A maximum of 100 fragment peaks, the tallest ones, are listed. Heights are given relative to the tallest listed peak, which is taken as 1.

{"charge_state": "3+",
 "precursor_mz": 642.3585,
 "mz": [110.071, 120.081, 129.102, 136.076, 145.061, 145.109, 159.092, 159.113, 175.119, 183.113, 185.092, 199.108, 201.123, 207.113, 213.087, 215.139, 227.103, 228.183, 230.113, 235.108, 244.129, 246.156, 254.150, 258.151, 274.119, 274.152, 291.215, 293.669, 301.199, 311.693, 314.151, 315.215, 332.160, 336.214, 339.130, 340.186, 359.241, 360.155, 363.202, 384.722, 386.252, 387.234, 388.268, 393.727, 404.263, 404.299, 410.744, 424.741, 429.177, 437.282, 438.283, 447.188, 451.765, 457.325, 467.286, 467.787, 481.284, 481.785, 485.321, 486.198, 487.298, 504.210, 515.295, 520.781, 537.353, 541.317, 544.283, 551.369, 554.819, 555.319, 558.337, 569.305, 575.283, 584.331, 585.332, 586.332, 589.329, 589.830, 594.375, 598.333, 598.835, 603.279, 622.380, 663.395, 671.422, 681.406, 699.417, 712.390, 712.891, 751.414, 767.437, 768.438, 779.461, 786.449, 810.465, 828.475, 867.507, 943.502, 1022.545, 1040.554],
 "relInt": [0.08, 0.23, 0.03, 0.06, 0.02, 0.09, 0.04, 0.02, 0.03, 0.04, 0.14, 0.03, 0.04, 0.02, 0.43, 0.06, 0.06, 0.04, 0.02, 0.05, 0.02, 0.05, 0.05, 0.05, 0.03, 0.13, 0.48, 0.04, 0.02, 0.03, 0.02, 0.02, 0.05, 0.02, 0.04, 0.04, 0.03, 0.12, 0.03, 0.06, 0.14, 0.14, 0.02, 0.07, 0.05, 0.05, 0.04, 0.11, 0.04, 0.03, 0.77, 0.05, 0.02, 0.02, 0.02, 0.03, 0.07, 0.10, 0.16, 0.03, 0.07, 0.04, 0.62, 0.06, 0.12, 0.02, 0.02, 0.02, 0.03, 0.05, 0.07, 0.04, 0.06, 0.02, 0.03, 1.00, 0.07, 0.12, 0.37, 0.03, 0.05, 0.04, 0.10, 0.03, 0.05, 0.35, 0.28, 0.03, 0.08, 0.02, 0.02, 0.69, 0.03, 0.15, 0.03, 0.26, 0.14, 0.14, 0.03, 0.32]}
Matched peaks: y1+ +K[iTRAQ4plex] 291.22; y2+ +F 438.28; y3+ +V 537.35; y4+ +G 594.38; y5+ +S 681.41; y6+ +F 828.48; y7+ +D 943.50; y8+ +P 1040.55; y8++ 520.78; b1+ +[iTRAQ4plex]-E 274.15; b2+ +L 387.23; b3+ +Q 515.30; b4+ +A 586.33; b5+ +I 699.42; b6+ +S 786.45; y5-H2O+ 663.40; y6-H2O+ 810.47; y8-H2O+ 1022.55; b4-NH3+ 569.31; b6-H2O+ 768.44; b7-H2O+ 867.51; a1+ 246.16; a2+ 359.24; a3+ 487.30; a4+ 558.34; a5+ 671.42; internal-SG 145.06; internal-IS-H2O 183.11; internal-PD-CO 185.09; internal-IS 201.12; internal-FS-CO 207.11; internal-PD 213.09; internal-FS 235.11; internal-SGV 244.13; internal-PDF 360.16; internal-PDFS 447.19; internal-PDFSG 504.21; internal-PDFSGV 603.28; F immonium 120.08; cleaved tag 145.11
Best candidate: [iTRAQ4plex]-ELQAISVPDFSGVFK[iTRAQ4plex]
Assignment confidence: 0.99
PTMs: an iTRAQ 4-plex tag on the N-terminus and an iTRAQ 4-plex tag on K15
Chemical formula: C84[13C]6H141N19[15N]2O25
Calculated monoisotopic mass: 1924.0549 Da
Error: -0.7 ppm
Share of listed intensity explained: 74%
Cleavages seen: 14 of 14
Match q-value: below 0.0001
Observed mass: 1924.054 Da
Stretches of unproven order: none

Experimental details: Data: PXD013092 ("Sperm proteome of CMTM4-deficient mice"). Sample species: Mus musculus. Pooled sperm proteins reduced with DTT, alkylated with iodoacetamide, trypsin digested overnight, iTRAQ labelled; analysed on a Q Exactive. Sample details: material: sperm; itraq mix: Cmtm4 knockout and wild type. Digestion of the proteins employed trypsin. Which instrument? Q Exactive.